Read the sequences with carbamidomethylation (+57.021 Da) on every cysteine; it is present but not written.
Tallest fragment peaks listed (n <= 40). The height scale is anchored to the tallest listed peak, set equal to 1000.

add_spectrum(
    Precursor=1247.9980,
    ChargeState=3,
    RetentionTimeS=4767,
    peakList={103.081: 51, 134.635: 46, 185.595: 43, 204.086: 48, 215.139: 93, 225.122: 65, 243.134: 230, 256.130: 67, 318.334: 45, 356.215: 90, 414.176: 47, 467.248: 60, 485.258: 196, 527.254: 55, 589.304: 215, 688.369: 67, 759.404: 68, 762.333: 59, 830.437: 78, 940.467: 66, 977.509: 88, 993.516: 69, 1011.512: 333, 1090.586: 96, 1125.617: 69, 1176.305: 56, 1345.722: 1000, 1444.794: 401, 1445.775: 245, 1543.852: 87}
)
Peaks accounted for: 589.304: y6, 688.369: y7, 759.404: y8, 830.437: y9, 977.509: y10, 1090.586: y11, 1345.722: y14, 1444.794: y15, 1543.852: y16, 243.134: b2, 356.215: b3, 485.258: b4, 940.467: b9, 1011.512: b10, 225.122: b2-H2O, 467.248: b4-H2O, 993.516: b10-H2O, 215.139: a2
Proposed sequence: [Acetyl]-SLLELGGNNAIIAFEDADLSLVVPSALFAAVGTAGQR, about even
Measured neutral mass: 3740.972 Da

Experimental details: The material is from Homo sapiens. Experimental condition: run type: fraction series; material: kidney cortex biopsy, pooled; fraction: gel slice 13. Protease used: trypsin. Run on Q Exactive HF.